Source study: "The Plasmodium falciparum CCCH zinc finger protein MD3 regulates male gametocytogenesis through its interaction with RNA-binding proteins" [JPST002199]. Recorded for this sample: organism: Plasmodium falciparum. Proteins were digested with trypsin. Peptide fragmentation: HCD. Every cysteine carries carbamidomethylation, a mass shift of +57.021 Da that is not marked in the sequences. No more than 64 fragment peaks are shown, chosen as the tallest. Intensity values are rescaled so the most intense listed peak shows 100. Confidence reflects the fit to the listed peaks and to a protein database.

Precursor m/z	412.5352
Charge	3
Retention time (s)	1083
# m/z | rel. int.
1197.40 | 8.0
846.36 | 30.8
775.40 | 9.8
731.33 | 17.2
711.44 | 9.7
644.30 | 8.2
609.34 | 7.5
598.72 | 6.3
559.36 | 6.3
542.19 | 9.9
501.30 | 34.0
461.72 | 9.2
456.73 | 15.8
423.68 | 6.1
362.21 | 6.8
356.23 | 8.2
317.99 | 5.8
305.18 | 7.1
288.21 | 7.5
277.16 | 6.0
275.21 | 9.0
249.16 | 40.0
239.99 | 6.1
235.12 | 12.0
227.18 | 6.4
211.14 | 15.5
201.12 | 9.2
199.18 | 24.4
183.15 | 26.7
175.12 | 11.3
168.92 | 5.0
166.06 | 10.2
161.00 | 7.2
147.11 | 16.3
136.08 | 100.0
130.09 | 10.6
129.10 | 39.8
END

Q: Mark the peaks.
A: 147.11 (y1+ +K), 305.18 (y3+ +SA), 644.30 (y6+ +SHD), 731.33 (y7+ +S), 846.36 (y8+ +D), 423.68 (y8++), 277.16 (b2+ +LY), 129.10 (y1-H2O+), 130.09 (y1-NH3+), 201.12 (y2-NH3+), 249.16 (a2+), 136.08 (immonium Y)

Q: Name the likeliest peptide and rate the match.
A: LYIDSSHDSAK (99%)

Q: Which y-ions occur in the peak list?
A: y1, y3, y6, y7 and y8.

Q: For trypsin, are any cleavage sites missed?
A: No missed cleavages.

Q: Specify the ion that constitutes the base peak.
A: m/z 136.08 is due to immonium Y, that is, the immonium ion of tyrosine.

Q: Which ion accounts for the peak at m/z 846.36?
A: The peak at m/z 846.36 belongs to y8+, i.e. the last 8 residues (DSSHDSAK), charge 1+.